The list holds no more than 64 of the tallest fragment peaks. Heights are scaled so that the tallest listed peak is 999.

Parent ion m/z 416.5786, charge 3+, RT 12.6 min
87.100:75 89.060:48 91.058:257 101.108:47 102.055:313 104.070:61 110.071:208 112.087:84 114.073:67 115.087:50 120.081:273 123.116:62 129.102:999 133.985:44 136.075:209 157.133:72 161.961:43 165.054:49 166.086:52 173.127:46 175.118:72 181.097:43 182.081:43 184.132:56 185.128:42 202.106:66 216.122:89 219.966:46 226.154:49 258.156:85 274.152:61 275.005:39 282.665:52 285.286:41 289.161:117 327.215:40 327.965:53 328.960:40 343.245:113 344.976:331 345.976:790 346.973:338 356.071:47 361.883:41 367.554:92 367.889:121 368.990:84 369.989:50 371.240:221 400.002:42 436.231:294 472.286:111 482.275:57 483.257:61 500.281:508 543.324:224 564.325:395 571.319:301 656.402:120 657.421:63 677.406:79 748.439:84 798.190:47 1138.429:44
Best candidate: RTIEALKNRF
Confidence in the match: 0.99
Formula: C55H94N18O15 | Calculated mass: 1246.7146 Da | Precursor mass error: -0.5 ppm | Share of listed intensity explained: 39% | Cleavages seen: 7 of 9 | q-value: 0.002 | Protein match: Uveal autoantigen with coiled-coil domains and ankyrin repeats (UACA, Q9BZF9) | Taxon: Homo sapiens | Observed mass: 1246.714 Da
Fragment annotation: 500.28 = b_4, 564.33 = y_4, 102.06 = immonium E, 571.32 = b_5, 436.23 = y_3, 120.08 = immonium F, 543.32 = a_5, 371.24 = b_3, 343.25 = a_3, 472.29 = a_4, 258.16 = b_2, 112.09 = immonium R-NH3, 748.44 = y_6, 677.41 = y_5, 483.26 = b_4-NH3, 274.15 = y_4-NH3 2+, 482.28 = b_4-H2O, 166.09 = y_1, 282.67 = y_4 2+, 101.11 = immonium K

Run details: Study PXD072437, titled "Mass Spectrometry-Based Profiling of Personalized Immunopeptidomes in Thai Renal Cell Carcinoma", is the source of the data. Sample: Homo sapiens. Sample conditions: material: kidney tumour tissue; clinical group: renal cell carcinoma; extract: HLA class I immunopeptides (W6/32 immunoprecipitation); fraction: 2. The spectra come from peptides that were not subjected to protease digestion. Analysis was carried out on Q Exactive HF.